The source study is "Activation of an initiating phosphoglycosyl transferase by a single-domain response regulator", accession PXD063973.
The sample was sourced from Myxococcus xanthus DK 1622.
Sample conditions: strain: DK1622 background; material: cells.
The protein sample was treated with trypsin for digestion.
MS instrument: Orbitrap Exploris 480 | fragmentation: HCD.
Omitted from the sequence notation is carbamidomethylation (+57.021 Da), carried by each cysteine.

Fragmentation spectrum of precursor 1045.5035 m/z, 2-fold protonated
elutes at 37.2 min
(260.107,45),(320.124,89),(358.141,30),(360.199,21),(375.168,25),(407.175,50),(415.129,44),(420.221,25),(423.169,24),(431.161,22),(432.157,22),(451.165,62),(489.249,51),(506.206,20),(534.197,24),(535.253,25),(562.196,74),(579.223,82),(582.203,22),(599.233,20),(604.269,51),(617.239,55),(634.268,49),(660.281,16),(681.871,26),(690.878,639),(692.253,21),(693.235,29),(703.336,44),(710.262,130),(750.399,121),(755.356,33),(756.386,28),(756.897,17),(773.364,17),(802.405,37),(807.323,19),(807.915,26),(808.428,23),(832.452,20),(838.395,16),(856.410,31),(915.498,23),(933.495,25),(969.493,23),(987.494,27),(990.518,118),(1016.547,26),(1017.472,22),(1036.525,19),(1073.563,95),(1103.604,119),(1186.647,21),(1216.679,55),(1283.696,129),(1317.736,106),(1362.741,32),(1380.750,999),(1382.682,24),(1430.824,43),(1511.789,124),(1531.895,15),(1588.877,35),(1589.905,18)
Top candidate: GDFMQMPPLGTLVVDEQGR
Reliability: 0.99
Modified residues: none
Calculated mass: 2088.9972 Da
Error: -2.3 ppm
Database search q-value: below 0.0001
Protein: Lipoprotein (MXAN_6225, Q1CZ17)
Location: 336-354
Taxon: Myxococcus xanthus
Annotation:
260.107 internal MQ
320.124 b(3)+
360.199 y(3)+
407.175 internal FMQ
423.169 a(4)+
451.165 b(4)+
489.249 y(4)+
562.196 b(5)-NH3+
579.223 b(5)+
604.269 y(5)+
681.871 y(13)-H2O++
690.878 y(13)++
692.253 b(6)-H2O+
693.235 b(6)-NH3+
703.336 y(6)+
710.262 b(6)+
802.405 y(7)+
807.323 b(7)+
915.498 y(8)+
1016.547 y(9)+
1073.563 y(10)+
1186.647 y(11)+
1283.696 y(12)+
1362.741 y(13)-H2O+
1380.750 y(13)+
1511.789 y(14)+
Likely also present: ATEEAGTLTIIGTALIDTGSR, charge 2, m/z 1045.56; its peaks: y(4)+ 420.221, b(7)+ 660.281, b(8)+ 773.364, y(8)+ 832.452, y(9)+ 933.495, b(10)+ 987.494, y(10)+ 990.518, y(11)+ 1103.604, y(13)+ 1317.736, y(14)+ 1430.824